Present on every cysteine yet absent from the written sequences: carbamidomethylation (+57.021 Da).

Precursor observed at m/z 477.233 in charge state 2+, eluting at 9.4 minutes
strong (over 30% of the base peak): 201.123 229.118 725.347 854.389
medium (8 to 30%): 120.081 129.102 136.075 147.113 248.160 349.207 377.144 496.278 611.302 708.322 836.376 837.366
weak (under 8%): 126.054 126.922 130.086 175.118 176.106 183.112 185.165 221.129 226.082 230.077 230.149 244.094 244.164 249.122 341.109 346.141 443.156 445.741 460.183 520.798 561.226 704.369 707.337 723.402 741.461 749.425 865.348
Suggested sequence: VENDFTTK, probability 99%
Calculated monoisotopic mass: 952.4502 Da
Bonds covered: 7 of 7
Measured neutral mass: 952.451 Da
Fragment assignments:
120.081	Imm-F
129.102	y1-H2O
130.086	y1-NH3
147.113	y1
201.123	a2
221.129	internal FT-CO
226.082	internal EN-H2O
229.118	b2
230.077	internal ND
230.149	y2-H2O
244.094	internal EN
248.160	y2
249.122	internal FT
349.207	y3
377.144	internal NDF
496.278	y4
611.302	y5
707.337	y6-H2O
708.322	y6-NH3
725.347	y6
836.376	y7-H2O
837.366	y7-NH3
854.389	y7

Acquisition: Peptides were generated by digestion with trypsin. The spectra were recorded with HCD fragmentation.